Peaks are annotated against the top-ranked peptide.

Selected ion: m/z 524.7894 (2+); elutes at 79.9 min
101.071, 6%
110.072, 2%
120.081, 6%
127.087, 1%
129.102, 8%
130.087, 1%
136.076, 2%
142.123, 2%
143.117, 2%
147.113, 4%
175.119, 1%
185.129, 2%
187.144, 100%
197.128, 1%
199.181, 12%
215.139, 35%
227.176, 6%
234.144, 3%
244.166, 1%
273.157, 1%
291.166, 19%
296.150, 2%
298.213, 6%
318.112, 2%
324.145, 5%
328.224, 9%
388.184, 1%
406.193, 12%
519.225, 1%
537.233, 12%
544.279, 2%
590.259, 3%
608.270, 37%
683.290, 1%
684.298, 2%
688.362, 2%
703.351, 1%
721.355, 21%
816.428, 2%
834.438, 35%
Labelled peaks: 129.102 [y1-H2O] | 130.087 [y1-NH3] | 147.113 [y1] | 185.129 [int(IA)] | 187.144 [a2] | 197.128 [b2-H2O] | 199.181 [int(IL-CO)] | 215.139 [b2] | 227.176 [int(IL)] | 234.144 [y2] | 273.157 [y3-H2O] | 291.166 [y3] | 298.213 [int(LIA)] | 318.112 [int(AMD)] | 328.224 [b3] | 388.184 [y4-H2O] | 406.193 [y4] | 519.225 [y5-H2O] | 537.233 [y5] | 590.259 [y6-H2O] | 608.270 [y6] | 703.351 [y7-H2O] | 721.355 [y7] | 816.428 [y8-H2O] | 834.438 [y8]
First choice: TILIAMDGSK
Probability: 0.99
Competing matches: none
PTMs: none | Elemental formula: C45H81N11O15S | Precursor error: +0.8 ppm | Bond coverage: 8 of 9 | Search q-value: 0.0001 | Measured neutral mass: 1047.564 Da

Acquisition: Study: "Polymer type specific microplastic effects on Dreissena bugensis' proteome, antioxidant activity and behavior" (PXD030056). Derived from Dreissena rostriformis bugensis. Sample conditions: material: digestive gland. Protease used: trypsin. Instrument for these spectra: Q Exactive HF-X.